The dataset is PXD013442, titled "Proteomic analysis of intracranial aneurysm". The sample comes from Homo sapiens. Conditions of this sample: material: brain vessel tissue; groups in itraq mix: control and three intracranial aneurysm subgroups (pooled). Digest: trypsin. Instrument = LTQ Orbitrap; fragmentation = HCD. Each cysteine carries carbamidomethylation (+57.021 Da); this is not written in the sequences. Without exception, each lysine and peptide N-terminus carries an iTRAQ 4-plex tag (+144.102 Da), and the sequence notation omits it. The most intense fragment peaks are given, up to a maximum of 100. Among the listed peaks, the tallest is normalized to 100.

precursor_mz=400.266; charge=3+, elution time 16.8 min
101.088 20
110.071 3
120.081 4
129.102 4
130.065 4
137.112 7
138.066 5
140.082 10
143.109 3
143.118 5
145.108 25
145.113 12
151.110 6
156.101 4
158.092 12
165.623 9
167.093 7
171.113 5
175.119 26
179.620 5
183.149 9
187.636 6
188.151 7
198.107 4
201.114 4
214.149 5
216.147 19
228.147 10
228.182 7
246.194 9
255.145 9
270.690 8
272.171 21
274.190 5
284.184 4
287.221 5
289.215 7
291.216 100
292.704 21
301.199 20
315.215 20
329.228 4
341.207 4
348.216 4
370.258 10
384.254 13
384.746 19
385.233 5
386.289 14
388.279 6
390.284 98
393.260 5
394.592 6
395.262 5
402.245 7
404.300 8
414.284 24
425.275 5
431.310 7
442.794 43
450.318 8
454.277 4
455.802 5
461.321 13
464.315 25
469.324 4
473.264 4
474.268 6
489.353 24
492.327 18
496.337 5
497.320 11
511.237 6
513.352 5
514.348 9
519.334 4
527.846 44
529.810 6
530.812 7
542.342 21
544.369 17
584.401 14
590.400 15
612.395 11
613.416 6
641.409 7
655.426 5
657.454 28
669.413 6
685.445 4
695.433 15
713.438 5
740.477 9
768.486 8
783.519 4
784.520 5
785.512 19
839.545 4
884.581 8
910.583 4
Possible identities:
* AVVQLKPR (0.99)
Modifications: only the fixed ones | Formula: C49[13C]6H99N15[15N]2O12 | Monoisotopic mass: 1197.7801 Da | Bonds covered: 7 of 7 | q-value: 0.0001 | From protein: Plectin (PLEC, Q15149) | Species: Homo sapiens | Measured neutral mass: 1197.776 Da
Peaks accounted for:
145.108 → tag ion
158.092 → y(1)-NH3
175.119 → y(1)
188.151 → a(1)
216.147 → b(1)
255.145 → y(2)-NH3
272.171 → y(2)
287.221 → a(2)
315.215 → b(2)
329.228 → y(4)^2+
384.746 → y(5)-NH3^2+
386.289 → a(3)
393.260 → y(5)^2+
394.592 → parent-NH3^3+
414.284 → b(3)
442.794 → y(6)^2+
455.802 → b(6)-NH3^2+
464.315 → b(6)^2+
492.327 → y(7)^2+
514.348 → a(4)
542.342 → b(4)
544.369 → y(3)
613.416 → int VQLK
655.426 → b(5)
657.454 → y(4)
768.486 → y(5)-NH3
785.512 → y(5)
884.581 → y(6)